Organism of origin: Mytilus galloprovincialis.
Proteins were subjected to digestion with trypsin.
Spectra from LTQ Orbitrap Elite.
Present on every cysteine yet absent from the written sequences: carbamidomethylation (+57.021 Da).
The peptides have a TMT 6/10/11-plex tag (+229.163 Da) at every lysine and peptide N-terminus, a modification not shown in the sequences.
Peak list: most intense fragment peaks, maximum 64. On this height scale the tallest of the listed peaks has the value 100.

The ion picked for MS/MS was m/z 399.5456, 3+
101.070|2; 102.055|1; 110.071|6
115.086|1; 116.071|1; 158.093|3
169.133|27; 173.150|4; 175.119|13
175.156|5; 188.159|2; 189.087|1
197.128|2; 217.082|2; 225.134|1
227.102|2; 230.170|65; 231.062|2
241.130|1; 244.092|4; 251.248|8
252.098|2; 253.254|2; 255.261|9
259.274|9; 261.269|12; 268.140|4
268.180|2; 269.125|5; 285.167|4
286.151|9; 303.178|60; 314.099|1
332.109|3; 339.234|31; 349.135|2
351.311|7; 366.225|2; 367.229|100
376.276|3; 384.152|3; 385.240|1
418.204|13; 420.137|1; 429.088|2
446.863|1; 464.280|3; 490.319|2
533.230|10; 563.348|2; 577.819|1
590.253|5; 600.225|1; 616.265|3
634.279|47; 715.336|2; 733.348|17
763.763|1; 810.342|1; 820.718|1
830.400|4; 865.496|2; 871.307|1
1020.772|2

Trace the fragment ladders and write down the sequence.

The precursor ion at m/z 399.5456 carries charge 3+, so its neutral mass is 1195.615 Da.

From a start of water plus a proton (19.018), the y ions read from the C-terminal end:
y1 175.119: +156.101 = R
y2 303.178: +128.059 = Q
y3 418.204: +115.026 = D
y4 533.230: +115.026 = D
y5 634.279: +101.049 = T
y6 733.348: +99.069 = V
y7 830.400: +97.052 = P
Remaining mass between the last y ion and MH+: 366.22 = H with the terminal +229.16

b series from the N-terminal end, starting value H+ (1.007):
b1 367.229: +366.222 = H with the terminal +229.16
b2 464.280: +97.051 = P
b3 563.348: +99.068 = V

Result: HPVTDDQR, 1195.615 Da (calculated).

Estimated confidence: very high, 99%
Interpreted peaks:
* 175.12 = y1
* 303.18 = y2
* 418.20 = y3
* 533.23 = y4
* 634.28 = y5
* 733.35 = y6
* 830.40 = y7
* 367.23 = b1
* 464.28 = b2
* 563.35 = b3
* 158.09 = y1-NH3
* 285.17 = y2-H2O
* 286.15 = y2-NH3
* 616.27 = y5-H2O
* 715.34 = y6-H2O
* 339.23 = a1
* 169.13 = internal PV-CO
* 189.09 = internal TD-CO
* 197.13 = internal PV
* 217.08 = internal TD
* 231.06 = internal DD
* 244.09 = internal DQ
* 314.10 = internal TDD-H2O
* 332.11 = internal TDD
* 101.07 = immonium Q
* 110.07 = immonium H
* 230.17 = cleaved tag